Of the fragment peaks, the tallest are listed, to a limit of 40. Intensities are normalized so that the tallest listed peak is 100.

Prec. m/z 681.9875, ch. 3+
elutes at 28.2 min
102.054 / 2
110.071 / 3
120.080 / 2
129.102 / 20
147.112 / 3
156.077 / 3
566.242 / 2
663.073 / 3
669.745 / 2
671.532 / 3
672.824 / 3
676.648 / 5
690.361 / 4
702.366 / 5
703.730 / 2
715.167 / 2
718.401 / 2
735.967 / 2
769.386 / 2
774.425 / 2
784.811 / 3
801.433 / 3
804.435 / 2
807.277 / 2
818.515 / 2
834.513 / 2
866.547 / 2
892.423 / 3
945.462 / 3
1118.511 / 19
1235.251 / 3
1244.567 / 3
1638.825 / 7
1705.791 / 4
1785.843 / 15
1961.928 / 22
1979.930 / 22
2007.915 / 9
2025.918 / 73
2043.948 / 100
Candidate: EEM(ox)TKYKPESDELTAEK [0.90]
PTMs: oxidation on M3
Elemental formula: C86H138N20O35S
Theoretical neutral mass: 2042.9354 Da
Mass error: +2.6 ppm
Intensity explained: 20%
Bonds covered: 7 of 16
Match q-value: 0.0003
From protein: Protein disulfide-isomerase (P4HB, P05307)
Position in protein: 324-340
Taxon: Bos taurus
Neutral mass: 2042.941 Da
Fragment annotation: a1 (102.054); y1-H2O (129.102); y1 (147.112); y6 (690.361); y13 2+ (769.386); y8 (892.423); y10 (1118.511); y14 (1638.825); y15 (1785.843)

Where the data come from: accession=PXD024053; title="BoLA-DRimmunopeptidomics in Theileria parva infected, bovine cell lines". The sample was obtained from Bos taurus. Digestion protocol: none (no protease).